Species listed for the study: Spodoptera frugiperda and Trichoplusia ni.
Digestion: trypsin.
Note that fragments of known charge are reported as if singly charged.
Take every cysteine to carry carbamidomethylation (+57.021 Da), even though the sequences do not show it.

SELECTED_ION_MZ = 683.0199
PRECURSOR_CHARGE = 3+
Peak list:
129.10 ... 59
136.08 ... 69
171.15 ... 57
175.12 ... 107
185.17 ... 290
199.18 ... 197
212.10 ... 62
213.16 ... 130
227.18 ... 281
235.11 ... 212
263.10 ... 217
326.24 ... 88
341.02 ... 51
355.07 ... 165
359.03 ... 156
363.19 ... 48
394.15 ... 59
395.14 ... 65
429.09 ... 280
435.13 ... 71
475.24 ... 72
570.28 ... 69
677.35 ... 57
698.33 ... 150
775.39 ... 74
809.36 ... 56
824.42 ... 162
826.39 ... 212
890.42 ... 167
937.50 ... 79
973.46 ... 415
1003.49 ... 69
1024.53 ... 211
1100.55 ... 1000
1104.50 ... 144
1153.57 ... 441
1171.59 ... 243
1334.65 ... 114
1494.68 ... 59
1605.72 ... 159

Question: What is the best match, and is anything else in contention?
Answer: LLVVQCYAPLDNSVYHR
Estimated probability: 99%

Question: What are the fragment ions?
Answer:
175.12: y(1)
475.24: y(3)
775.39: y(6)
890.42: y(7)
1003.49: y(8)
1100.55: y(9)
1171.59: y(10)
1334.65: y(11)
1494.68: y(12)
227.18: b(2)
326.24: b(3)
1153.57: y(10)-H2O
1605.72: y(13)-NH3
199.18: a(2)
677.35: prec-NH3+++
185.17: int LV-CO
213.16: int LV
235.11: int YA
395.14: int CYA
136.08: immonium Y